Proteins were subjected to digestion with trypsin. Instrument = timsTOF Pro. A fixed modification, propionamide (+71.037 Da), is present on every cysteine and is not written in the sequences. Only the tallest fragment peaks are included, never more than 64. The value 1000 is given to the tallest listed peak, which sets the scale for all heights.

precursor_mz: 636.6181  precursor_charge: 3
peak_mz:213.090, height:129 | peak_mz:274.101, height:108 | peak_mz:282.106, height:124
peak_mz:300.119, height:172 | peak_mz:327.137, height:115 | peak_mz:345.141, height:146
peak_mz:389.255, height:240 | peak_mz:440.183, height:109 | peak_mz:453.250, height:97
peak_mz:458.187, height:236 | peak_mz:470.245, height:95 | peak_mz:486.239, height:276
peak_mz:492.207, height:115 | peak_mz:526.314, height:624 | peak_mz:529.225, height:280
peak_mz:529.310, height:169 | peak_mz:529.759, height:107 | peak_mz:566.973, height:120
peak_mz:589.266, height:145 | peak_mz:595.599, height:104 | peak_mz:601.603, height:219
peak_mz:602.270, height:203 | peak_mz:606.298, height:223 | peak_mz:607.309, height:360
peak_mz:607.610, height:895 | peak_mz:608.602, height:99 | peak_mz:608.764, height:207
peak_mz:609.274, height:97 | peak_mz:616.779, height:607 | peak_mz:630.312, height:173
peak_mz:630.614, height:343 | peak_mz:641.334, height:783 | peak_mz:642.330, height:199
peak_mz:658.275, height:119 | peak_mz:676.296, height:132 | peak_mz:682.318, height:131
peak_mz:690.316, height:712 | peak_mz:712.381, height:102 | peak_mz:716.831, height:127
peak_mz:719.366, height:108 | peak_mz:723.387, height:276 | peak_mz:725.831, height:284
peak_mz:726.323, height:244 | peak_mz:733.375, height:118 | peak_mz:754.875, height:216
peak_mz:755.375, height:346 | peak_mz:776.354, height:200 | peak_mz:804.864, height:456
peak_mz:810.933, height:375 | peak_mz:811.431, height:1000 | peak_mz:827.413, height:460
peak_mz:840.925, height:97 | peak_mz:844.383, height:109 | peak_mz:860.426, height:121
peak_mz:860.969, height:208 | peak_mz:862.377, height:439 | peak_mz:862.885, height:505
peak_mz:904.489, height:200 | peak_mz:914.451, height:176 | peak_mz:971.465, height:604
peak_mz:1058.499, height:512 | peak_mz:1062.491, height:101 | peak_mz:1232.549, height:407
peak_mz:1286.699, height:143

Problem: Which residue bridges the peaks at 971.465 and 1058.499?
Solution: The gap is 87.034, which matches serine (S), residue mass 87.032.

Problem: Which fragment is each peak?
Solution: y3 +TLR 389.255 | y4 +H 526.314 | y5 +D 641.334 | y6 +W 827.413 | y7 +S 914.451 | y8 +G 971.465 | y8^2+ 486.239 | y9 +S 1058.499 | y9^2+ 529.759 | y10 +C 1232.549 | y10^2+ 616.779 | y11^2+ +F 690.316 | y12^2+ +A 725.831 | y13^2+ +T 776.354 | y14^2+ +G 804.864 | y15^2+ +D 862.377 | y16^3+ +P 607.610 | b3 +SPD 300.119 | b5 +GT 458.187 | b6 +A 529.225 | b7 +F 676.296 | y12-H2O^2+ 716.831 | b3-H2O 282.106 | b5-H2O 440.183 | b7-H2O 658.275 | precursor-H2O^3+ 630.614 | DGTA internal 345.141 | PDGTAF internal 589.266 | y15^2+ M+1 862.885

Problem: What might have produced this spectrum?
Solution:
#1 SPDGTAFCSGSWDHTLR | almost certain, 99%